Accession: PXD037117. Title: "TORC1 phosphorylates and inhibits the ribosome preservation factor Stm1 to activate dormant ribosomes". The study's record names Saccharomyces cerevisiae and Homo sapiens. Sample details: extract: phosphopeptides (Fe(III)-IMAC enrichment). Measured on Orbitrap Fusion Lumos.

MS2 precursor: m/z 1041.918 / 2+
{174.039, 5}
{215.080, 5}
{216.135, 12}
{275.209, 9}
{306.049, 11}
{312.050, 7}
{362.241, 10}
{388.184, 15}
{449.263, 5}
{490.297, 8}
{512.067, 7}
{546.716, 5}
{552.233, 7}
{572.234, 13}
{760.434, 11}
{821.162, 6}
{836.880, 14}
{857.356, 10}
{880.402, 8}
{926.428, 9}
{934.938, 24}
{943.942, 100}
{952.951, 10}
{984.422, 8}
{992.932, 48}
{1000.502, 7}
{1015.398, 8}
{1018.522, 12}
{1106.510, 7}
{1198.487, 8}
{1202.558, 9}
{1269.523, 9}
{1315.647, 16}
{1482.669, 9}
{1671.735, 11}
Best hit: SKGDS[+79.9663]DIS[+79.9663]DEEAAQQSKK
Posterior probability: 98%
Other possibilities: none
PTMs: phosphorylation on S5 and phosphorylation on S8; Intensity explained: 37%; Backbone bonds with an ion: 7 of 17; Neutral mass: 2081.821 Da
Matched peaks:
992.93  p-H3PO4++
1315.65  y12-H3PO4
388.18  b4
572.23  b6-H3PO4
216.14  b2
1018.52  y9
760.43  y7
362.24  y3
1202.56  y11-H3PO4
275.21  y2
490.30  y4
1000.50  y9-H2O